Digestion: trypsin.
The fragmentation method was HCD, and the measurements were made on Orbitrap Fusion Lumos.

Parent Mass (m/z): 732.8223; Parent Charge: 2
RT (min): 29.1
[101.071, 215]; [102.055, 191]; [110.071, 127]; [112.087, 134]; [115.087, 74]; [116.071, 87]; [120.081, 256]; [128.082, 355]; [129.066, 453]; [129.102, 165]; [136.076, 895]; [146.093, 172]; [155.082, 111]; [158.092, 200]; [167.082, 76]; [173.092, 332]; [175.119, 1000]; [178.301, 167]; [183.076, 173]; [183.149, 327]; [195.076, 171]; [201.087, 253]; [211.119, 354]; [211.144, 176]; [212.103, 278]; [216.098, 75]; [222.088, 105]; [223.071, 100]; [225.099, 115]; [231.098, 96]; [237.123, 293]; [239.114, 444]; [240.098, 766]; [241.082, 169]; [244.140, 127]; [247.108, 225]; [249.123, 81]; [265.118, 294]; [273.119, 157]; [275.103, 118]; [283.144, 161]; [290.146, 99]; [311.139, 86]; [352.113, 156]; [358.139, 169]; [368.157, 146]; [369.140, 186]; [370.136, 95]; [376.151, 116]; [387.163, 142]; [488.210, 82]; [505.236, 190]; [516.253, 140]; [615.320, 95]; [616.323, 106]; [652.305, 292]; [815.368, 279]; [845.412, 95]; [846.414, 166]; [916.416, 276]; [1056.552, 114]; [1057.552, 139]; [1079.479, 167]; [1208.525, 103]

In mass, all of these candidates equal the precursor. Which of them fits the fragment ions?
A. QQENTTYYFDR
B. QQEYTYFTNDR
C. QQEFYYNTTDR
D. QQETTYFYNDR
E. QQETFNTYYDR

Answer: B
Matches among the b and y ions: 4 for A, 8 for B, 4 for C, 4 for D and 4 for E.

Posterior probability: 0.99
Peak labels:
- y1, 175.119
- Imm-Y, 136.076
- b2-NH3, 240.098
- b2-H2O, 239.114
- YT internal, 265.118
- YT-CO internal, 237.123
- y5, 652.305
- y6, 815.368
- y7, 916.416
- Imm-F, 120.081
- YT-H2O internal, 247.108
- a1, 101.071
- y1-NH3, 158.092
- Imm-E, 102.055
- y4, 505.236
- b3-NH3, 369.140
- y8, 1079.479
- YF-CO internal, 283.144
- y2-NH3, 273.119
- b3-H2O, 368.157
- y3-NH3, 387.163
- Imm-R-NH3, 112.087
- y9, 1208.525
- y2, 290.146
- YF internal, 311.139
- y4-NH3, 488.210
- FT internal, 249.123
- TN internal, 216.098